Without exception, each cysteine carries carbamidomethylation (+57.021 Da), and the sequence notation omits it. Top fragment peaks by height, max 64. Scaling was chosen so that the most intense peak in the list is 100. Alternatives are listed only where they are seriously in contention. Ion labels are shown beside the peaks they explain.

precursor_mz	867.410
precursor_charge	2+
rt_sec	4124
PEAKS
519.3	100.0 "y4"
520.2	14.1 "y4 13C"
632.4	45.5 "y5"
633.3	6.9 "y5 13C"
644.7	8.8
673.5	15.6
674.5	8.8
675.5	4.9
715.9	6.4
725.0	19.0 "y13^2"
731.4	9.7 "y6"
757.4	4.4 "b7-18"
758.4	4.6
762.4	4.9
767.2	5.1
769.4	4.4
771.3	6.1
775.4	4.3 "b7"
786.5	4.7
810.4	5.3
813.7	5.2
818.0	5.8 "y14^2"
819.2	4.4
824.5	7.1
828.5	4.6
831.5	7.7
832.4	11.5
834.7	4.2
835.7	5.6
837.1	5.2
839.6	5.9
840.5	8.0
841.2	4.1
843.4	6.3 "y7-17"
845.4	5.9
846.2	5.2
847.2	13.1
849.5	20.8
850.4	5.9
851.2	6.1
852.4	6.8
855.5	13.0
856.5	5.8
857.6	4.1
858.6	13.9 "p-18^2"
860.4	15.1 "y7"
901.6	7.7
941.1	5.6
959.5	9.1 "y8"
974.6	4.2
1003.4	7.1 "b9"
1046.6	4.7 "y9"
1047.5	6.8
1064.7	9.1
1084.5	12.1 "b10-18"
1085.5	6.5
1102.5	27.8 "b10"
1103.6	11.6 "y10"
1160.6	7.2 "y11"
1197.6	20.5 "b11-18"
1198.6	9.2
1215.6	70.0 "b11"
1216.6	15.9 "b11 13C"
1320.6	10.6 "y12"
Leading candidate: VWQCGGSVEVLPCSR [very strong, 99%]
Mods: only the fixed ones
Chemical formula: C73H116N22O23S2
Monoisotopic mass: 1732.8025 Da
Backbone bonds with an ion: 11 of 14
Taxon: Homo sapiens
Order not shown by the fragments: P12-R15

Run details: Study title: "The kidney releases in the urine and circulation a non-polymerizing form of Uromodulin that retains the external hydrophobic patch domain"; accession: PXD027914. The specimen is from Homo sapiens. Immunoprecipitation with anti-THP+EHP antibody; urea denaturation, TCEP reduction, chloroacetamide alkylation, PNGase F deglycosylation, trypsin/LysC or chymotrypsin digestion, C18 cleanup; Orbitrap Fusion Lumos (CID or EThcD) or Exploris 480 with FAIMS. Conditions of this sample: method: Orbitrap Fusion Lumos, trypsin digest, CID. Cleaved with trypsin. For these spectra the fragmentation method was CID. Fragment masses are of low resolution, good to about 0.5 m/z.